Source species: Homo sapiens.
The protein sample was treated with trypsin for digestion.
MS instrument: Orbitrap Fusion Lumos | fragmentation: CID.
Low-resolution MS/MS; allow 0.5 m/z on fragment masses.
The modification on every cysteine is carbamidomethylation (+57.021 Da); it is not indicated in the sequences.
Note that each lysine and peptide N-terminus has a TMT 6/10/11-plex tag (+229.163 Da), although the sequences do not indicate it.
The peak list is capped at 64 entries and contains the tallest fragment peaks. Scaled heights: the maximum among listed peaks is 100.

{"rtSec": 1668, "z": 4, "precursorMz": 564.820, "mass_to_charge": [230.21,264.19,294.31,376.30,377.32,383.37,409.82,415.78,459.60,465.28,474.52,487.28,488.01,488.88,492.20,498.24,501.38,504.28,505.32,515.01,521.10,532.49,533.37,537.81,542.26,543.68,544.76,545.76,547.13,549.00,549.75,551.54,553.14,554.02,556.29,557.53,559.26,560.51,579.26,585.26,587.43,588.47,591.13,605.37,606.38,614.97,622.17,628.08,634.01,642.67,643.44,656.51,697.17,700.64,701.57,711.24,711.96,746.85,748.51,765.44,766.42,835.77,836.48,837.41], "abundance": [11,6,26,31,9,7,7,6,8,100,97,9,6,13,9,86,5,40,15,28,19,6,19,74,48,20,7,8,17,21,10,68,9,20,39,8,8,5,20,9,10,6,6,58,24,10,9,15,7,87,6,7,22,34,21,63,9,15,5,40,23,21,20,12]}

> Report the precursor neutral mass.
2255.251 Da, found by subtracting 1.00728 from the m/z and multiplying the difference by 4.

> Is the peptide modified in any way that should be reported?
No, nothing to report.

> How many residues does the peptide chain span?
A total of 14 residues.

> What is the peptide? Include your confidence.
KPNMVTPGHACTQK
Match probability: 0.99
Next best: none found

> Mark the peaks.
294.31 = b1²⁺, 376.30 = y1, 377.32 = y1 M+1, 383.37 = y4²⁺, 465.28 = b4²⁺, 474.52 = b9³⁺, 498.24 = b10³⁺, 504.28 = y2, 505.32 = y2 M+1, 515.01 = b5²⁺, 587.43 = b1, 605.37 = y3, 606.38 = y3 M+1, 614.97 = y9²⁺, 642.67 = b8²⁺, 656.51 = a2, 711.24 = b9²⁺, 765.44 = y4, 766.42 = y4 M+1, 835.77 = y13²⁺, 836.48 = y5, 837.41 = y5 M+1

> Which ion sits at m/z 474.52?
That's b9³⁺ at m/z 474.52, in other words the first 9 residues (KPNMVTPGH), charge 3+.